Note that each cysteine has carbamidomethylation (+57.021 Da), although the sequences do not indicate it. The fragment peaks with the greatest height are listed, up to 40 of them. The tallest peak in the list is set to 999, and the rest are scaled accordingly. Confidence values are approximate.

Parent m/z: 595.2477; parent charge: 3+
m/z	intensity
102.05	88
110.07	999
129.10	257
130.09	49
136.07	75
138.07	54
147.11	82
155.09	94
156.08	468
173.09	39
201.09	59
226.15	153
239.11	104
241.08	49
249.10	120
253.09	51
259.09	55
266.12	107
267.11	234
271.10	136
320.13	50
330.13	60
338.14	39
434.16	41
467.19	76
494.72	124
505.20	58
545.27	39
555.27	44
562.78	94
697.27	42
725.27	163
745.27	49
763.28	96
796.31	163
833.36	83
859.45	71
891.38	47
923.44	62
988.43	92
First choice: HEAEEEAPKEEAYDH, 0.99
Mods: none | Formula: C75H106N20O31 | Error: -6.7 ppm | Intensity explained: 80% | Cleavages seen: 11 of 14 | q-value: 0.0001 | Protein: Ankyrin-3-like (LOC116290152, A0A6P8H994) | Location: 834-848 | Neutral mass: 1782.721 Da | Peptide ends: one end was not made by the enzyme | Order not fixed by the main ion series: H1-E2
Fragment annotation:
156.08,y1
271.10,y2
434.16,y3
505.20,y4
763.28,y6
891.38,y7
988.43,y8
494.72,y8²⁺
267.11,b2
338.14,b3
467.19,b4
725.27,b6
796.31,b7
138.07,y1-H2O
253.09,y2-H2O
745.27,y6-H2O
249.10,b2-H2O
320.13,b3-H2O
239.11,a2
697.27,a6
173.09,internal-EA-CO
201.09,internal-EA
226.15,internal-PK
241.08,internal-EE-H2O
259.09,internal-EE
330.13,internal-EAE
555.27,internal-PKEEA
102.05,imm. E
110.07,imm. H
136.07,imm. Y

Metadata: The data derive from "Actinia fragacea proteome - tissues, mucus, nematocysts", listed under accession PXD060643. In terms of species, the sample is from Actinia fragacea. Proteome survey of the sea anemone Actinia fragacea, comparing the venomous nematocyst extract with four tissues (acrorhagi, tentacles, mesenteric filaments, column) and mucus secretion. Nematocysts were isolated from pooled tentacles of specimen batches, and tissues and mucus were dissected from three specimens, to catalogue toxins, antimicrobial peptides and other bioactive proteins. Conditions of this sample: extract: SDT buffer protein extract, trypsin digest. Digestion of the proteins employed trypsin. Acquisition details: instrument Q Exactive HF, fragmentation HCD.